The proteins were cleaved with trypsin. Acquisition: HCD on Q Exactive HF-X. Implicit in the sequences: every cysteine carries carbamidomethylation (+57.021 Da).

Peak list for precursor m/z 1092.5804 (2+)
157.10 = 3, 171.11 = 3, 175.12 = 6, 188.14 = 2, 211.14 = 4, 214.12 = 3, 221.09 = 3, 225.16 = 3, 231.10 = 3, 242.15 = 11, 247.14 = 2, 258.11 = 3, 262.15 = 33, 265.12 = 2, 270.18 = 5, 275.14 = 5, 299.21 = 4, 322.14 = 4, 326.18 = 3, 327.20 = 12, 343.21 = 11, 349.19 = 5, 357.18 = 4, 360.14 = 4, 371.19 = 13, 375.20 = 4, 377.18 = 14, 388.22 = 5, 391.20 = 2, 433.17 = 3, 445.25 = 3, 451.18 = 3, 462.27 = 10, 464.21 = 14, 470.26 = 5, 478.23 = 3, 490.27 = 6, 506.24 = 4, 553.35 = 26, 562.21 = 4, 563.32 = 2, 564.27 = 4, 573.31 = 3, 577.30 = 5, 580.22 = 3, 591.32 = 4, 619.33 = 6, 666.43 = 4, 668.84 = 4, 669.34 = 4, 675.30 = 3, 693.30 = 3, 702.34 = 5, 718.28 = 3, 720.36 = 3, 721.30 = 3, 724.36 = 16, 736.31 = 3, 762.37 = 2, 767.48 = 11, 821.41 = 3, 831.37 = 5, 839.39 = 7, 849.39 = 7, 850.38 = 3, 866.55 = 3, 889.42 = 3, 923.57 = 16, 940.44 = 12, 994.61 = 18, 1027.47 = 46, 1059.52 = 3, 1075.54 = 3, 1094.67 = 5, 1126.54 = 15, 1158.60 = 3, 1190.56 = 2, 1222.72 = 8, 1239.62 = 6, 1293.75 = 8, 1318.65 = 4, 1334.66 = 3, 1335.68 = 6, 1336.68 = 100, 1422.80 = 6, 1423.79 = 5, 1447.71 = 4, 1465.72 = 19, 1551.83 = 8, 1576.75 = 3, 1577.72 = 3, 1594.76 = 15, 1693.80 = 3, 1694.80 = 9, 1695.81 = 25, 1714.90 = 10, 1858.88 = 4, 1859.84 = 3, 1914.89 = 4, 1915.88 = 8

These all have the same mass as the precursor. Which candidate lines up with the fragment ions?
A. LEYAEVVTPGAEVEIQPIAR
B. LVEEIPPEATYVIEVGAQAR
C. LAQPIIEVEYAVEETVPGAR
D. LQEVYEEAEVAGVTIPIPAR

D

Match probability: 99%
Peak annotations: y5 (553.35); y10 (994.61); y9 (923.57); b3 (371.19); y7 (767.48); y3 (343.21); b2 (242.15); y16 (1714.90); y13 (1293.75); y15 (1551.83); y12 (1222.72); y14 (1422.80); y1 (175.12); b4 (470.26); y6 (666.43); QEV internal (357.18); y8 (866.55); b10 (1190.56); b6 (762.37)
Probably co-isolated: GVIGYTEEPLVSTDFISDSR [z=2] - b2 (157.10); y2 (262.15); b3 (270.18); b4 (327.20); y3 (377.18); y4 (464.21); b5 (490.27); y5 (577.30); b7 (720.36); y6 (724.36); y7 (839.39); b8 (849.39); y8 (940.44); y9 (1027.47); y10 (1126.54); b11 (1158.60); y11 (1239.62); y12 (1336.68); y13 (1465.72); y14 (1594.76); y15 (1695.81); y16 (1858.88); y17 (1915.88)